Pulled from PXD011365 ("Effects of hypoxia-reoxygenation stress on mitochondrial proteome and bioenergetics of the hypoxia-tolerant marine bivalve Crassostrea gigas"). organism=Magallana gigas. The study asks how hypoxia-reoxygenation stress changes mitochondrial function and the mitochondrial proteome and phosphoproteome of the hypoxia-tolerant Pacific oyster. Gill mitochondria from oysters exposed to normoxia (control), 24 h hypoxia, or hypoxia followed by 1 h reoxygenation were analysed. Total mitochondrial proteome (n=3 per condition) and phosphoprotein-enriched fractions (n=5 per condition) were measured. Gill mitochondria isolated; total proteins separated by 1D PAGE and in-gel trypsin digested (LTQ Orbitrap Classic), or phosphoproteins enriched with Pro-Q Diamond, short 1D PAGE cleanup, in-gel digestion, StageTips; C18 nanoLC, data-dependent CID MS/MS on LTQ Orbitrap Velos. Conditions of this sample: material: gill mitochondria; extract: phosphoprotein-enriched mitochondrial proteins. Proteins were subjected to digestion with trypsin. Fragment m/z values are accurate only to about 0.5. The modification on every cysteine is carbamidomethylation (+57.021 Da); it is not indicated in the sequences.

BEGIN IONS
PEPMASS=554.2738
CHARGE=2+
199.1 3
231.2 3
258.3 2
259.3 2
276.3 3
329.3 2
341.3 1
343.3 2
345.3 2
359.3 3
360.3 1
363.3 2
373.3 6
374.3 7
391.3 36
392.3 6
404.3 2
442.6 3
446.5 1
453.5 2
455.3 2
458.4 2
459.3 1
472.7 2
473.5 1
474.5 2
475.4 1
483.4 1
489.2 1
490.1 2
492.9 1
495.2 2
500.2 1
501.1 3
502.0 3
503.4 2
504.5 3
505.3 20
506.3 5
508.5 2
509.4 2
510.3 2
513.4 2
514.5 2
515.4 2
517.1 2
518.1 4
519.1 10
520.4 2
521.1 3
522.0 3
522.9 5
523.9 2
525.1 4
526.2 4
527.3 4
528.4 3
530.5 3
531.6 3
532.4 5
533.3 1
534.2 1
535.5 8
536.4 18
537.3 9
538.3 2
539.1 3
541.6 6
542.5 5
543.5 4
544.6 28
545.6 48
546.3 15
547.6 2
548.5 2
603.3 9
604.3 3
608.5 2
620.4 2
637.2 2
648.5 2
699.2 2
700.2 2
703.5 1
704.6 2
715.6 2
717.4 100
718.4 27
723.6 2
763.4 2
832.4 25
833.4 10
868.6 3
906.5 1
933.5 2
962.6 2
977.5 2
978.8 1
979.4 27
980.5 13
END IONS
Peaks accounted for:
505.3 y_4
717.4 y_6
359.3 y_6^2+
832.4 y_7
979.4 y_8
276.3 b_2
391.3 b_3
603.3 b_5
962.6 y_8-17
258.3 b_2-18
373.3 b_3-18
374.3 b_3-17
545.6 precursor-18^2+
392.3 b_3 iso1
506.3 y_4 iso1
604.3 b_5 iso1
718.4 y_6 iso1
833.4 y_7 iso1
980.5 y_8 iso1
Call: KFDPDTTQR
How sure: 99%
Formula: C47H74N14O17
Calculated monoisotopic mass: 1106.5356 Da
Explained intensity: 58%
Precursor neutral mass: 1106.533 Da